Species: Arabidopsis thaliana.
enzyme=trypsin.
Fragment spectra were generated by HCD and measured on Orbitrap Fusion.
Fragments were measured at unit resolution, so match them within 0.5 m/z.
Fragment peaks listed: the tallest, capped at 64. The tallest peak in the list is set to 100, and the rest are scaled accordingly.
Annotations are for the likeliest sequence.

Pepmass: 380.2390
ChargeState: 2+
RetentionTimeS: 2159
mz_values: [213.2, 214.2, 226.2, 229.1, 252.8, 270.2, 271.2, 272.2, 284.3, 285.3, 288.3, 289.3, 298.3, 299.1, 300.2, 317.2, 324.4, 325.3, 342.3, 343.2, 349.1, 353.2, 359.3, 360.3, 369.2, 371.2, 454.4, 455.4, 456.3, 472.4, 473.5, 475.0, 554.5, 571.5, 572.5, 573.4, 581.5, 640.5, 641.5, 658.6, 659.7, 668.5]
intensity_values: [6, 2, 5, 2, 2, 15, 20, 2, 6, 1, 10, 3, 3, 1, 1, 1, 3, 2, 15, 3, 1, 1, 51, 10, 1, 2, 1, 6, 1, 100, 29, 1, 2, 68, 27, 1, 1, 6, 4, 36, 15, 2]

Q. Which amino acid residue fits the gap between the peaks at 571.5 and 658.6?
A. gap=87.1; residue=serine (S); residue mass=87.0

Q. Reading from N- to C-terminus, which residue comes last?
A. That is arginine (R).

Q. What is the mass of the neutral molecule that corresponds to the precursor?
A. Using (m/z − 1.00728) × 2, the mass is 758.463 Da.

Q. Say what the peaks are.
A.
* 270.2 = b3-H2O
* 271.2 = y2-NH3 or b3-NH3
* 288.3 = b3 or y2
* 342.3 = y3-NH3
* 359.3 = y3
* 360.3 = y3 isotope
* 472.4 = y4
* 473.5 = y4 isotope
* 554.5 = y5-NH3
* 571.5 = y5
* 572.5 = y5 isotope
* 640.5 = y6-H2O
* 658.6 = y6
* 659.7 = y6 isotope

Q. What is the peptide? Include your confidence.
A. TSVIALR
Assignment confidence: high
Next best: none close

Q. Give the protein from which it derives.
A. Protein RETICULATA-RELATED 2, chloroplastic (RER2, Q9C9Z3), residues 292 to 298.

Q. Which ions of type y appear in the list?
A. y3, y4, y5 and y6.